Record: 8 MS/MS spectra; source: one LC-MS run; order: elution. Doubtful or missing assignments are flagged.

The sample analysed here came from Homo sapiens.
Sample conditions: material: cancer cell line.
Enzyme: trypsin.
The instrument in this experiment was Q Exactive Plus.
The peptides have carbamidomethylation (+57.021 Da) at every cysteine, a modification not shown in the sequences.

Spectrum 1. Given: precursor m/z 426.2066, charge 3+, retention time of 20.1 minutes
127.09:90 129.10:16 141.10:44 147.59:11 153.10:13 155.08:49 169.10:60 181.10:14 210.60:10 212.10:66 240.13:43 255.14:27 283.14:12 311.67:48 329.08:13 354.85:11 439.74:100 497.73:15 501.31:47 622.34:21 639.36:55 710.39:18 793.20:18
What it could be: {"GPGAPAASS(ph)PTRK": "70%", "GPGAPAAS(ph)SPTRK": "20%"}
The site of the modification is ambiguous.
Measured neutral mass: 1275.598 Da
Assigned peaks (top candidate):
501.31 → y4
497.73 → y9++
155.08 → b2 +GP
212.10 → b3 +G
283.14 → b4 +A
129.10 → y1-H2O
127.09 → a2
255.14 → a4
240.13 → internal-APA

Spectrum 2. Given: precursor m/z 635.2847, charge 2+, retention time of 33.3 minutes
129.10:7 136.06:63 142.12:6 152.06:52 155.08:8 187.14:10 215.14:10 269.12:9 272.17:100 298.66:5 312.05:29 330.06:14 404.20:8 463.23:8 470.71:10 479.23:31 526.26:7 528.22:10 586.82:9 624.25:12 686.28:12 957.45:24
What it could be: {"ITPGNYGNT(ph)PR": "90%"}
PTMs: phosphorylation on T9
Monoisotopic mass: 1268.5551 Da
Bonds covered: 3 of 10
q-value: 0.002
Measured neutral mass: 1268.555 Da
Assigned peaks:
272.17 → y2 +PR
624.25 → y5 +GNT(ph)
528.22 → y9++
215.14 → b2 +IT
526.26 → y5-H3PO4
957.45 → y9-H3PO4
479.23 → y9-H3PO4++
187.14 → a2
155.08 → internal-PG
269.12 → internal-PGN

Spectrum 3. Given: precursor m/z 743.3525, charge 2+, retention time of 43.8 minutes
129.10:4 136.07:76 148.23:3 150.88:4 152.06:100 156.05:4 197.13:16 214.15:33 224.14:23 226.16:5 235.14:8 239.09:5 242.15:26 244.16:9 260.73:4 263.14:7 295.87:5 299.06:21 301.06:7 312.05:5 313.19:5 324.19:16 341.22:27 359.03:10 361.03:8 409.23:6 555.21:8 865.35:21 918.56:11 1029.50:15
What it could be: {"QLVYVEQAGSS(ph)PK": "85%"}
PTMs: phosphorylation on S11
Monoisotopic mass: 1484.6912 Da
Bonds covered: 4 of 12
Measured neutral mass: 1484.690 Da
Assigned peaks:
244.16 → y2 +PK
555.21 → y5 +GSS(ph)
242.15 → b2 +QL
341.22 → b3 +V
129.10 → y1-H2O
226.16 → y2-H2O
313.19 → y3-H3PO4
865.35 → y8-H2O
224.14 → b2-H2O
324.19 → b3-NH3
214.15 → a2

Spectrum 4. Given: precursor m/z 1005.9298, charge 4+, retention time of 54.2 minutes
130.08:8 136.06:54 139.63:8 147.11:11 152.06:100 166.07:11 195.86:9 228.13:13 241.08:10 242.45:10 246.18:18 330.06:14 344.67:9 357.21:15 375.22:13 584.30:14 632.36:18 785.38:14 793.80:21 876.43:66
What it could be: {"VQGEAVSNIQENTQT(ph)PTVQEES(ph)EEEEVDETGVEVK": "20%", "VQGEAVSNIQENT(ph)QT(ph)PTVQEESEEEEVDETGVEVK": "10%", "VQGEAVSNIQENTQT(ph)PT(ph)VQEESEEEEVDETGVEVK": "10%"}
The site of the modification is ambiguous.
Measured neutral mass: 4019.690 Da
Assigned peaks (top candidate):
147.11 → y1 +K
246.18 → y2 +V
375.22 → y3 +E
632.36 → y6 +TGV
876.43 → y8 +DE
228.13 → b2 +VQ
584.30 → b6
785.38 → b8 +SN
130.08 → y1-NH3
357.21 → y3-H2O

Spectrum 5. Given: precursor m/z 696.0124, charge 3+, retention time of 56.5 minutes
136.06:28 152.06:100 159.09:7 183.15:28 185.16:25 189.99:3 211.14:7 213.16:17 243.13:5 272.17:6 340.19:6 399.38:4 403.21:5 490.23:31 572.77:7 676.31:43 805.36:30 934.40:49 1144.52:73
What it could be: {"LVANDSQLTPLEEWSNNR": "90%"}
PTMs: none
Monoisotopic mass: 2085.0127 Da
Bonds covered: 7 of 17
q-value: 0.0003
Measured neutral mass: 2085.015 Da
Assigned peaks:
403.21 → y3 +NNR
490.23 → y4 +S
676.31 → y5 +W
805.36 → y6 +E
934.40 → y7 +E
1144.52 → y9 +PL
572.77 → y9++
213.16 → b2 +LV
185.16 → a2
183.15 → internal-PL-CO
211.14 → internal-PL
243.13 → internal-LE
340.19 → internal-PLE
159.09 → Imm-W

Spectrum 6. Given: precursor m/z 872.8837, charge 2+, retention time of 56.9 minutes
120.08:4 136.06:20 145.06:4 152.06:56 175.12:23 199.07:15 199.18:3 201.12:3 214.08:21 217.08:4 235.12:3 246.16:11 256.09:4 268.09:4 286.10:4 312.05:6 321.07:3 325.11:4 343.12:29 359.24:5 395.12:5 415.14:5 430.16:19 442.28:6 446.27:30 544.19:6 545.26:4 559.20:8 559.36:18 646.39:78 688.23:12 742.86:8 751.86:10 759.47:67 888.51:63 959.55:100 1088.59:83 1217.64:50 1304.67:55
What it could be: {"SGS(ph)ESEEAELSLSLAR": "90%", "S(ph)GSESEEAELSLSLAR": "10%"}
The site of the modification is ambiguous.
PTMs: phosphorylation on S3
Monoisotopic mass: 1743.7564 Da
Bonds covered: 13 of 15
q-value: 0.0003
Measured neutral mass: 1743.753 Da
Assigned peaks (top candidate):
175.12 → y1 +R
246.16 → y2 +A
359.24 → y3 +L
446.27 → y4 +S
559.36 → y5 +L
646.39 → y6 +S
759.47 → y7 +L
888.51 → y8 +E
959.55 → y9 +A
1088.59 → y10 +E
1217.64 → y11 +E
1304.67 → y12 +S
145.06 → b2 +SG
214.08 → b3-H3PO4
343.12 → b4-H3PO4
430.16 → b5-H3PO4
559.20 → b6-H3PO4
688.23 → b7-H3PO4
199.07 → internal-ES-H2O
201.12 → internal-LS
217.08 → internal-ES

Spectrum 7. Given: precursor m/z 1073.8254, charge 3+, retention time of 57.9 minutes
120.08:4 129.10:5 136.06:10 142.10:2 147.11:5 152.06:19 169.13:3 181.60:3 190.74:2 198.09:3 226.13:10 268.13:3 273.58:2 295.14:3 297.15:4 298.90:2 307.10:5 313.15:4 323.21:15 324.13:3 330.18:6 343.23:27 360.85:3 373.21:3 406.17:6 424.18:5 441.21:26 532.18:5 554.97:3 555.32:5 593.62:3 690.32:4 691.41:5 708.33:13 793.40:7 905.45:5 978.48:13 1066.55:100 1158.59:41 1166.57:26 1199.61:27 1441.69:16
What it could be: {"GSVS(ph)QPST(ph)PSPPKPTGIFQTSANSSFEPVK": "30%", "GS(ph)VSQPST(ph)PSPPKPTGIFQTSANSSFEPVK": "20%", "GSVS(ph)QPS(ph)TPSPPKPTGIFQTSANSSFEPVK": "15%", "GS(ph)VSQPS(ph)TPSPPKPTGIFQTSANSSFEPVK": "15%"}
The site of the modification is ambiguous.
Measured neutral mass: 3218.454 Da
Assigned peaks (top candidate):
147.11 → y1 +K
343.23 → y3 +PV
793.40 → y7
978.48 → y9 +AN
1166.57 → y11 +TS
1441.69 → y13 +FQ
905.45 → y17++
1066.55 → y20++ +PPK
1158.59 → y22++ +PS
129.10 → y1-H2O
313.15 → b4-H3PO4
441.21 → b5-H3PO4
323.21 → internal-PPK
120.08 → Imm-F

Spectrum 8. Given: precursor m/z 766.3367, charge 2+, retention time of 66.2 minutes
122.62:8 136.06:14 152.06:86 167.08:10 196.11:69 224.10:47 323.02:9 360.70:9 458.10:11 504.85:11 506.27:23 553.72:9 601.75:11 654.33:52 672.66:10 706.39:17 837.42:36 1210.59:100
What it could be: {"GS(ph)PPFEMLSPSFR": "90%"}
PTMs: phosphorylation on S2
Monoisotopic mass: 1530.6578 Da
Bonds covered: 4 of 12
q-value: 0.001
Measured neutral mass: 1530.659 Da
Assigned peaks:
506.27 → y4
706.39 → y6 +LS
1210.59 → y10
654.33 → y11++ +P
224.10 → b3-H3PO4